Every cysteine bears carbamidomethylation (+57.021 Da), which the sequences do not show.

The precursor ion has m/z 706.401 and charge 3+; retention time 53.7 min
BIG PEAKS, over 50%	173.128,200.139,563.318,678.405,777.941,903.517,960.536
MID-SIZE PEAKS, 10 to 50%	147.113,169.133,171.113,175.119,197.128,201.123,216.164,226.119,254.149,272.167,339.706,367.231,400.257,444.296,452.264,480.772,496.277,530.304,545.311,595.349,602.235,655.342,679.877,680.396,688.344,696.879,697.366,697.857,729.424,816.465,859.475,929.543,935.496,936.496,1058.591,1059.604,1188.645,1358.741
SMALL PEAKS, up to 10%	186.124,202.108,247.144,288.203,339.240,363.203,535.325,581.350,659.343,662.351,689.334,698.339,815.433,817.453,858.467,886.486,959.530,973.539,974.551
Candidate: SIAKYPVGIEVGPQPHGVLR (confidence 99%)
Mods: none | Calculated monoisotopic mass: 2116.1793 Da | Explained intensity: 75% | Bonds covered: 15 of 19 | From protein: Aspartoacylase (Aspa, Q8R3P0) | Protein positions: 168-187 | Species: Mus musculus | Observed mass: 2116.181 Da | Order taken from the database: S1-I2, A3-K4, P13-Q14, G17-V18
Explained peaks: 169.133 is internal PV-CO | 171.113 is internal GI | 173.128 is a2 | 175.119 is y1 | 197.128 is internal PV | 200.139 is internal AK | 201.123 is b2 | 226.119 is internal PQ | 254.149 is b3-H2O | 288.203 is y2 | 339.706 is y6^2 | 363.203 is internal AKY | 367.231 is internal PVGI | 400.257 is b4 | 444.296 is y4 | 452.264 is y8^2 | 480.772 is y9^2 | 496.277 is internal PVGIE | 530.304 is y10^2 | 535.325 is a5 | 545.311 is b5-H2O | 563.318 is b5 | 581.350 is y5 | 595.349 is internal PVGIEV | 678.405 is y6 | 679.877 is y13^2 | 729.424 is y14^2 | 777.941 is y15^2 | 816.465 is b8 | 859.475 is y16^2 | 886.486 is y8-NH3 | 903.517 is y8 | 929.543 is b9 | 960.536 is y9 | 1058.591 is b10 | 1059.604 is y10 | 1188.645 is y11 | 1358.741 is y13

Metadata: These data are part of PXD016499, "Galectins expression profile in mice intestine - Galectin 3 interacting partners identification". organism=Mus musculus. Sample conditions: strain: C57BL/6; material: jejunum enterocytes. The proteins underwent trypsin digestion. Which fragmentation method? HCD.